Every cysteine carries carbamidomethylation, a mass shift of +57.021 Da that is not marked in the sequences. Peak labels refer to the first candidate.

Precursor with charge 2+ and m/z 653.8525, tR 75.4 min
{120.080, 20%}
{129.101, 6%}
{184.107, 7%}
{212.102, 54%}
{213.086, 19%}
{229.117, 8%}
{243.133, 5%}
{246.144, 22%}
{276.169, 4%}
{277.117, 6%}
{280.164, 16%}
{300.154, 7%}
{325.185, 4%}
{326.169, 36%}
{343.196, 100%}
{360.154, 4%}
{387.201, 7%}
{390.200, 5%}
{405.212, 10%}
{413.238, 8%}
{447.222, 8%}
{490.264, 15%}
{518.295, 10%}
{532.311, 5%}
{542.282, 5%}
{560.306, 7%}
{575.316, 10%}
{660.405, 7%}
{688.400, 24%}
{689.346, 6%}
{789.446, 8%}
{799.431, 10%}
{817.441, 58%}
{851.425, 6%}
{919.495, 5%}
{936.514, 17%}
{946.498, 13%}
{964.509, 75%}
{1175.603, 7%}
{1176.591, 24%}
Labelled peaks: 246.144 = y2 +NL | 343.196 = y3 +P | 490.264 = y4 +F | 276.169 = b2 +KF | 405.212 = b3 +E | 518.295 = b4 +L | 575.316 = b5 +G | 688.400 = b6 +L | 817.441 = b7 +E | 964.509 = b8 +F | 1175.603 = b10 +PN | 229.117 = y2-NH3 | 325.185 = y3-H2O | 326.169 = y3-NH3 | 387.201 = b3-H2O | 799.431 = b7-H2O | 946.498 = b8-H2O | 660.405 = a6 | 789.446 = a7 | 936.514 = a8 | 184.107 = internal PN-CO | 212.102 = internal PN | 243.133 = internal EL | 277.117 = internal FE | 300.154 = internal ELG | 390.200 = internal FEL | 413.238 = internal ELGL | 447.222 = internal FELG | 120.080 = Imm-F
Putative peptide: KFELGLEFPNL
Conf.: 99%
Mods: none; Precursor mass error: -4.9 ppm; Explained intensity: 85%; Bonds covered: 9 of 10; Protein: Glutathione S-transferase class-mu 26 kDa isozyme (P08515); Protein positions: 45-55; Termini: one end was not made by the enzyme; Order not fixed by the main ion series: K1-F2

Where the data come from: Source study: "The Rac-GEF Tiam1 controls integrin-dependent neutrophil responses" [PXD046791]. The biological material was derived from Mus musculus. Conditions of this sample: material: neutrophils; treatment: fMLP; bait GST-Rac1-G15A; extract: GST-Rac1-G15A pull-down, high-pH reversed-phase fractions. The proteins had been digested by trypsin. Spectra were acquired by HCD fragmentation; the instrument was Orbitrap Fusion Lumos.